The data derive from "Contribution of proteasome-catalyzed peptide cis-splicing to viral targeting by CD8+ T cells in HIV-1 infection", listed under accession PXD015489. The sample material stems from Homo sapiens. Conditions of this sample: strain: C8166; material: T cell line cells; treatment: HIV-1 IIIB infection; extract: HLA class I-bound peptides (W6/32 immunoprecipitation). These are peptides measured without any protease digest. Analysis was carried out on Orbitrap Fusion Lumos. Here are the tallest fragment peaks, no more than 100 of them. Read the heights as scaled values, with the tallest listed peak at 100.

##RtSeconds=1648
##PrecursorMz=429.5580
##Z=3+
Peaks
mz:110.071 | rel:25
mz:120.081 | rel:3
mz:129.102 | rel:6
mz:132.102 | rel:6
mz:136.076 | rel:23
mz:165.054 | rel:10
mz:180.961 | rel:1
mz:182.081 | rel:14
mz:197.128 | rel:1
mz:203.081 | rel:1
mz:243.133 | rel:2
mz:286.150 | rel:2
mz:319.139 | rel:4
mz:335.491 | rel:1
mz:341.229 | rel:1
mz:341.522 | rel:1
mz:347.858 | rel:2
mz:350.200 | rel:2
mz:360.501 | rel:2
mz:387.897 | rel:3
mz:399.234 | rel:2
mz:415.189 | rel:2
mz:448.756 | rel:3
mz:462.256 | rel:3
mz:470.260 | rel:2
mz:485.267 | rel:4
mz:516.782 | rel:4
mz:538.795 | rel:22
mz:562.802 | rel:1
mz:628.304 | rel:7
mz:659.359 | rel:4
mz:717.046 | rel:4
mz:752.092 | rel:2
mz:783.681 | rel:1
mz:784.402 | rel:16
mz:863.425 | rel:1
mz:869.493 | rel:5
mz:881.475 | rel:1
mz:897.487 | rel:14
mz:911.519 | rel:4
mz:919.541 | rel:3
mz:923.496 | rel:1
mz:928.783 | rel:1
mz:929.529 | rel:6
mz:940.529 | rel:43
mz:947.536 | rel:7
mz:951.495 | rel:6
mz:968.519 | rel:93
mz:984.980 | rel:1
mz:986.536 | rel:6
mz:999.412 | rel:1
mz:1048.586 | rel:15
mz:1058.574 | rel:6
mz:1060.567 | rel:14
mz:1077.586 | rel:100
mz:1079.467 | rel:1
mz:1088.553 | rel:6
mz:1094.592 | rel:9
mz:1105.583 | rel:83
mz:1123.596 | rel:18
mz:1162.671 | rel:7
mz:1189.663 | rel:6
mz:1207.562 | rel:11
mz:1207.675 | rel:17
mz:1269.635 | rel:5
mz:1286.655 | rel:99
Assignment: RELNDRLAHY
Conf.: very high
Precursor error: -0.4 ppm
Share of listed intensity explained: 70%
Cleavages seen: 7 of 9
Source protein: Lamin-B2 (LMNB2, Q03252)
Residues: 51-60
Species: Homo sapiens
Neutral mass: 1285.652 Da
Order not shown by the fragments: R1-E2, N4-D5
Ions assigned: 182.081 -> y1, 319.139 -> y2, 659.359 -> y5, 286.150 -> b2, 399.234 -> b3, 628.304 -> b5, 784.402 -> b6, 897.487 -> b7, 968.519 -> b8, 1105.583 -> b9, 951.495 -> b8-NH3, 1088.553 -> b9-NH3, 869.493 -> a7, 940.529 -> a8, 1077.586 -> a9, 1286.655 -> prec, 341.229 -> int. RLA, 110.071 -> imm. H, 136.076 -> imm. Y